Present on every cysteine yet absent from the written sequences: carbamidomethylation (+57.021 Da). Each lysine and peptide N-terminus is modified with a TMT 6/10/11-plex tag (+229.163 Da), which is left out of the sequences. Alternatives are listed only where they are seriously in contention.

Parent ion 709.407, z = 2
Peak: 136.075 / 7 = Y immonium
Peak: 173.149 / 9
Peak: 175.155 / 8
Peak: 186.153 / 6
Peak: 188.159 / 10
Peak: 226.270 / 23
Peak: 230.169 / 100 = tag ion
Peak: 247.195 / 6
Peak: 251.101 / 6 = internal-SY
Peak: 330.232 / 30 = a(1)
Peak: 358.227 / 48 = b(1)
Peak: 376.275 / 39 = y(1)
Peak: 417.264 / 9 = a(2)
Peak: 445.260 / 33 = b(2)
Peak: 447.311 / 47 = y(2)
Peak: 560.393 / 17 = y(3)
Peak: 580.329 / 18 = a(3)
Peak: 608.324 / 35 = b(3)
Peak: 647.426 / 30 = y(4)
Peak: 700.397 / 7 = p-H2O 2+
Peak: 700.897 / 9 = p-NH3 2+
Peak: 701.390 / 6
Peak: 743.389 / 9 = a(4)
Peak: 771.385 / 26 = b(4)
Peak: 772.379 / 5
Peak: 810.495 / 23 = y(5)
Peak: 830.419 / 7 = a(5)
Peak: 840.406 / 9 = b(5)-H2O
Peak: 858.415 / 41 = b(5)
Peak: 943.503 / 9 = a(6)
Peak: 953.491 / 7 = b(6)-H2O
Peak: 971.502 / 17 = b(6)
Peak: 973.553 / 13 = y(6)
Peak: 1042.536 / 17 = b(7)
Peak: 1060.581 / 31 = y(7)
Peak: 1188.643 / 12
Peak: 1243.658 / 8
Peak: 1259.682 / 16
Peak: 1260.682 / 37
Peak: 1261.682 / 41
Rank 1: QSYYSIAK (0.99)
Share of listed intensity explained: 77%
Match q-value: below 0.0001
Organism: Homo sapiens
Neutral mass: 1416.799 Da
Order not shown by the fragments: none

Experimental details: Sample species: Homo sapiens. The peptides come from proteins digested with trypsin. Spectra were acquired by HCD fragmentation; the instrument was Orbitrap Fusion.